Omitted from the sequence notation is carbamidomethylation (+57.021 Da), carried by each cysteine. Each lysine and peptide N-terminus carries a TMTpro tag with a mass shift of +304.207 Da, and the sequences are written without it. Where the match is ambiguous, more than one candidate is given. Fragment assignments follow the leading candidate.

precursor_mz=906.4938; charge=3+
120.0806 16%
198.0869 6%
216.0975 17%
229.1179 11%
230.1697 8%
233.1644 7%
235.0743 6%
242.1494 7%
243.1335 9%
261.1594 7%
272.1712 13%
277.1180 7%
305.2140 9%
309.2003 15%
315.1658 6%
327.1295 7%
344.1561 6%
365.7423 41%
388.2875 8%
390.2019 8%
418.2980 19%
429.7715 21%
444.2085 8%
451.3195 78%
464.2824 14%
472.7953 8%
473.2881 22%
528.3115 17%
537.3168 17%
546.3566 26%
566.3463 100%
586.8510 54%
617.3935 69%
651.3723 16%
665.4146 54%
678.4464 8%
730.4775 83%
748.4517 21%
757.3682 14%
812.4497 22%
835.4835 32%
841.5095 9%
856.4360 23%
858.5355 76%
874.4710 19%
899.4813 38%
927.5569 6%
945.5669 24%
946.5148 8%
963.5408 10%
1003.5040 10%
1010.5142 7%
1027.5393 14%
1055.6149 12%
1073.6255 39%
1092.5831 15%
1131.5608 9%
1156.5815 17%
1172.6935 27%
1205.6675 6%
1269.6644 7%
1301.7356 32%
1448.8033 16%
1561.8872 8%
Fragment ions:
m/z 451.3195: y1 +K
m/z 566.3463: y2 +D
m/z 665.4146: y3 +V
m/z 812.4497: y4 +M[+15.9949]
m/z 899.4813: y5 +S
m/z 1027.5393: y6 +Q
m/z 1156.5815: y7 +E
m/z 1269.6644: y8 +L
m/z 418.2980: b1 +L
m/z 546.3566: b2 +Q
m/z 617.3935: b3 +A
m/z 730.4775: b4 +L
m/z 858.5355: b5 +Q
m/z 945.5669: b6 +S
m/z 1073.6255: b7 +Q
m/z 1172.6935: b8 +V
m/z 1301.7356: b9 +E
m/z 1448.8033: b10 +F
m/z 1561.8872: b11 +L
m/z 748.4517: y4-CH4SO
m/z 835.4835: y5-CH4SO
m/z 963.5408: y6-CH4SO
m/z 1010.5142: y6-NH3
m/z 1092.5831: y7-CH4SO
m/z 1205.6675: y8-CH4SO
m/z 841.5095: b5-NH3
m/z 927.5569: b6-H2O
m/z 1055.6149: b7-H2O
m/z 198.0869: internal QS-H2O
m/z 216.0975: internal QS
m/z 229.1179: internal VE
m/z 233.1644: internal FL-CO
m/z 235.0743: internal SM[+15.9949]
m/z 242.1494: internal LQ
m/z 243.1335: internal LE
m/z 261.1594: internal FL
m/z 277.1180: internal EF
m/z 315.1658: internal SQV
m/z 344.1561: internal QSQ
m/z 390.2019: internal EFL
m/z 444.2085: internal SQVE
m/z 120.0806: immonium F
m/z 305.2140: whole tag
Call: LQALQSQVEFLEQSM[+15.9949]VDK
ID confidence: 99%
Modifications: oxidation on M15; Molecular formula: C107[13C]14H199N25[15N]4O38S; Monoisotopic mass: 2716.4603 Da; Error: -0.3 ppm; Intensity explained: 74%; Bond coverage: 17 of 17; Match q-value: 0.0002; Protein: Unconventional myosin-XVIIIa (MYO18A, Q92614); Measured neutral mass: 2716.460 Da; Order not fixed by the main ion series: none
Another precursor seems to contribute: SSYDVFQLEFNDGAYNIK, 3+, precursor 906.80. Ions: y3 678.4464, b4 757.3682, b5 856.4360, b6 1003.5040, b7 1131.5608

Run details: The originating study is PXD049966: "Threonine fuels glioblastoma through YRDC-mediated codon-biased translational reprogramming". The specimen is from Homo sapiens. Conditions of this sample: strain: GSC456; material: glioblastoma stem cells; health: glioblastoma; fraction: 04. Proteolytic enzyme: trypsin. Setup: Orbitrap Fusion Lumos, HCD.